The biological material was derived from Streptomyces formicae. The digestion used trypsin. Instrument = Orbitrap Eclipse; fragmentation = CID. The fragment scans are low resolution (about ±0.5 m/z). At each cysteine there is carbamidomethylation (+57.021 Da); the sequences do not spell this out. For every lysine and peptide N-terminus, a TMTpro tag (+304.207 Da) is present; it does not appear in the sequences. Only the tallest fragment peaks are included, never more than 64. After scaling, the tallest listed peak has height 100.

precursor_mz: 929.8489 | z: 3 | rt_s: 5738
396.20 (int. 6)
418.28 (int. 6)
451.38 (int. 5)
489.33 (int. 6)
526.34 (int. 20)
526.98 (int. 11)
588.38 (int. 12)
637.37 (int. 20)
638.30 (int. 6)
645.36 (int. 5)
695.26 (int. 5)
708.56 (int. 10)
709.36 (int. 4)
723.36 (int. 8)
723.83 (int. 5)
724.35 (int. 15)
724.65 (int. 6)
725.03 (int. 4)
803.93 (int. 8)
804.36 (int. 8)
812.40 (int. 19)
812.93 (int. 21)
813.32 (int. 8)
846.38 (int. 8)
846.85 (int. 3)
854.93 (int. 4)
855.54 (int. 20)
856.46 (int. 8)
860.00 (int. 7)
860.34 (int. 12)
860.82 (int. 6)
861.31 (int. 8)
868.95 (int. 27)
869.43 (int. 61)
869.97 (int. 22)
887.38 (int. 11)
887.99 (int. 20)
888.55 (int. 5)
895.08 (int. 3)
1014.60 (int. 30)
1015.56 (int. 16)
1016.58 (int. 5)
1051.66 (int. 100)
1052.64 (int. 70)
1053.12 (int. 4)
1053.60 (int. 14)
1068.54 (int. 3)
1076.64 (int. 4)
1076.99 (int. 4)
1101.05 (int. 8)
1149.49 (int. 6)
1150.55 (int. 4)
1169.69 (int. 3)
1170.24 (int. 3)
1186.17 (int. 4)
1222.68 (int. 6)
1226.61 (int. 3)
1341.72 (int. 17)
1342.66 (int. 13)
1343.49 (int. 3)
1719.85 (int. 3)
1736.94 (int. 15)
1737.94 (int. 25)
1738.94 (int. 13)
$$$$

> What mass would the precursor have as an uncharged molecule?
It is 2786.525 Da, since (m/z − 1.00728) × 3 gives that value.

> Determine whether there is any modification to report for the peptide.
No, nothing to report.

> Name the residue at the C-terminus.
Lysine [K].

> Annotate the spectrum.
  418.28 b(1)
  451.38 y(1)
  489.33 b(2)
  526.34 y(6)(2+)
  588.38 b(3)
  637.37 y(2)
  638.30 y(2) isotope
  645.36 b(4)
  708.56 y(3)
  709.36 y(3) isotope
  723.83 y(10)(2+)
  812.40 b(14)(2+)
  855.54 y(4)
  860.00 b(15)-H2O(2+)
  869.43 b(15)(2+)
  887.38 y(13)(2+)
  1014.60 b(8)
  1015.56 b(8) isotope
  1051.66 y(6)
  1052.64 y(6) isotope
  1101.05 y(18)(2+)
  1226.61 b(10)
  1341.72 b(11)
  1342.66 b(11) isotope
  1736.94 b(15)

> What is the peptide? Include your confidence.
IAVGPNGTPDDPQGIPVFAWK
Confidence: almost certain
Competing matches: none found

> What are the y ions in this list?
y1, y2, y3, y4, y6, y10, y13 and y18.

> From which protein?
Adenosylhomocysteinase (ahcY, A0A291Q9P7), residues 94 to 114.

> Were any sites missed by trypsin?
The peptide contains none.